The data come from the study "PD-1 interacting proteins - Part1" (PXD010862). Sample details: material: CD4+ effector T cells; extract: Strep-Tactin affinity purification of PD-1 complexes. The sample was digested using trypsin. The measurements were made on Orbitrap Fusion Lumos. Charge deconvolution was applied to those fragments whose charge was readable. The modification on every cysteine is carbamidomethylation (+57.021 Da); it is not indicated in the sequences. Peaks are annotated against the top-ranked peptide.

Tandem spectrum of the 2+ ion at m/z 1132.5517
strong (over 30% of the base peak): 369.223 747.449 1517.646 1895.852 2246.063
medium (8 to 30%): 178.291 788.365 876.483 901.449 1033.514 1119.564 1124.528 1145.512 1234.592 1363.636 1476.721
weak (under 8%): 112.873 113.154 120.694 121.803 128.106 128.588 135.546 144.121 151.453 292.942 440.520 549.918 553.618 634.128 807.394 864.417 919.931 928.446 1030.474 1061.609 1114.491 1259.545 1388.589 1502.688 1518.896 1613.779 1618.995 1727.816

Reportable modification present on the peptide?
Yep: cyclisation to pyroglutamate on the N-terminus.

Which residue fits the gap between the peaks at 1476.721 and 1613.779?
Gap 137.058: histidine (H), residue mass 137.059.

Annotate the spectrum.
369.223 → y3
747.449 → y7
788.365 → b7
807.394 → y14 2+
864.417 → y15 2+
876.483 → y8
901.449 → b8
919.931 → y16-NH3 2+
928.446 → y16 2+
1030.474 → b9
1033.514 → y18 2+
1119.564 → y10
1145.512 → b10
1234.592 → y11
1259.545 → b11
1363.636 → y12
1388.589 → b12
1476.721 → y13
1517.646 → b13
1613.779 → y14
1727.816 → y15
1895.852 → b17

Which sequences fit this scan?
(pyro)-QSPLQNHLEDNEEPPALPPR
Posterior probability: 99%
Close rivals: none in contention

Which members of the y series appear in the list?
y3, y7, y8, y10, y11, y12, y13, y14, y15, y16 and y18.

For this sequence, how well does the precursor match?
With a calculated m/z of 1132.5507, the error comes to +0.8 ppm.

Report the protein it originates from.
Hematopoietic lineage cell-specific protein (Hcls1, P49710), residues 332 to 351.

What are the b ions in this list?
b7, b8, b9, b10, b11, b12, b13 and b17.